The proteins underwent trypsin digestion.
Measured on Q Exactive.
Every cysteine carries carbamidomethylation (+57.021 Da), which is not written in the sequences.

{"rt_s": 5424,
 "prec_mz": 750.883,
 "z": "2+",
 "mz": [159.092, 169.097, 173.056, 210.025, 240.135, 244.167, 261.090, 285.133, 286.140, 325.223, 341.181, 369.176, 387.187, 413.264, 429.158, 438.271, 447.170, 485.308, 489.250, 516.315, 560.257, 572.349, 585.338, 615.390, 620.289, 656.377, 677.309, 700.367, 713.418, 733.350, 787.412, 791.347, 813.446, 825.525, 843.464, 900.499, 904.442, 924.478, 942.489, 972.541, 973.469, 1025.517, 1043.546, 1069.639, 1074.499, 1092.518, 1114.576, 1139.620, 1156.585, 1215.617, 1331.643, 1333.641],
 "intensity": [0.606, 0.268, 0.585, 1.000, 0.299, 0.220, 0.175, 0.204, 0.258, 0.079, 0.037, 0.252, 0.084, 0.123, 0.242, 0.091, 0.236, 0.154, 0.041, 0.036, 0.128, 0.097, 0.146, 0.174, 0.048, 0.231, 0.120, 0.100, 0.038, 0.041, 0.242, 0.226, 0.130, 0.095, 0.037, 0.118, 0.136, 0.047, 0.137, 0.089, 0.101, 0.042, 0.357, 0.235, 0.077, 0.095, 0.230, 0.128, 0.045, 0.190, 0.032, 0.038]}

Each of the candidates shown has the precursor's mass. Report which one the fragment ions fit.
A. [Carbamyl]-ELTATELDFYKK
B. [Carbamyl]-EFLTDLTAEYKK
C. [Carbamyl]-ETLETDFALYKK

A fits best. Ion matches (b and y): 11 for A, 2 for B and 4 for C.

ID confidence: 90%
Peaks accounted for: y3 (438.271), y4 (585.338), y5 (700.367), y6 (813.446), y7 (942.489), y8 (1043.546), y9 (1114.576), y10 (1215.617), b1 (173.056), b2 (286.140), b3 (387.187), y7-H2O (924.478), b3-H2O (369.176)